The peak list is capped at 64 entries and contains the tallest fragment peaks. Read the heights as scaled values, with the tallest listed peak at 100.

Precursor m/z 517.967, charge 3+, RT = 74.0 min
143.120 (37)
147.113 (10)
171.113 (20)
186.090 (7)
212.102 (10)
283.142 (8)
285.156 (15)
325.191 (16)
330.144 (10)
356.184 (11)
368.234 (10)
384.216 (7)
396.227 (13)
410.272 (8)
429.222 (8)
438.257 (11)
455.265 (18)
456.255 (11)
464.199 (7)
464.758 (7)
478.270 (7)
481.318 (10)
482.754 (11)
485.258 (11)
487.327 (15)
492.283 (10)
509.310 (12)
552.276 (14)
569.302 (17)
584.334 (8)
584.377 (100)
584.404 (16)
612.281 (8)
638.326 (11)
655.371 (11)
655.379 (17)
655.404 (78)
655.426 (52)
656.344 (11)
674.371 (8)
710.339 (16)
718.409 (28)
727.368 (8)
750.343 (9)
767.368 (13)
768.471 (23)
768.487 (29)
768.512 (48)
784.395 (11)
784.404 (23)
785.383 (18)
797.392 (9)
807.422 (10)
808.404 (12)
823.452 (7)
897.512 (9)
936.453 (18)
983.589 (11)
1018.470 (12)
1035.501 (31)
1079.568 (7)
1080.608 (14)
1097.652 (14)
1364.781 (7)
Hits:
  AVANVNSQIAPNLIK: 99%
Mods: none
Chemical formula: C68H118N20O21
Monoisotopic mass: 1550.8780 Da
Intensity explained: 44%
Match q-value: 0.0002
From protein: Enolase (ENO, Q27655)
Position in protein: 64-78
Species: Fasciola hepatica
Measured neutral mass: 1550.879 Da
Ion assignments: {"a2": 143.120, "y1": 147.113, "b2": 171.113, "int APN": 283.142, "int VAN": 285.156, "int NSQ": 330.144, "int IAPN": 396.227, "b5": 455.265, "y4": 487.327, "b6-NH3": 552.276, "b6": 569.302, "y5": 584.377, "b7-H2O": 638.326, "y6": 655.404, "b7": 656.344, "b8-NH3": 767.368, "y7": 768.487, "b8": 784.395, "y9": 983.589, "y10-NH3": 1080.608, "y10": 1097.652}

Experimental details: The sample derives from Fasciola hepatica. The sample: material: extracellular vesicles from excretory-secretory products; time: adult stage, 5 h culture; extract: gravity flow dialysis isolation. The protein sample was treated with trypsin for digestion.